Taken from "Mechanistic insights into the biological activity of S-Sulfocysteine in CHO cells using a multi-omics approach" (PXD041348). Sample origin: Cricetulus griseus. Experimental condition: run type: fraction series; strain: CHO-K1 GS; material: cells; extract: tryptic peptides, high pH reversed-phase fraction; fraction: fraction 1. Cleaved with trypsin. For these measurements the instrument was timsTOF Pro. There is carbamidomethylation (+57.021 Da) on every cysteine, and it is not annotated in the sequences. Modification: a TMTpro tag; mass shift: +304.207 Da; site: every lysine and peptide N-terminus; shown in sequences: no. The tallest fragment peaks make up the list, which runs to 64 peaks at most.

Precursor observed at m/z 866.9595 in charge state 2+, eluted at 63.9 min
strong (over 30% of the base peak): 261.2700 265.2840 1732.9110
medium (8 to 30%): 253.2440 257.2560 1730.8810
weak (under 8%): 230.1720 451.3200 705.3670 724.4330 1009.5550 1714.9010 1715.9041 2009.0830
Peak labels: 451.3200 = y1; 724.4330 = y3; 1732.9110 = precursor
Candidate: GTQDSTDICK (confidence 60%)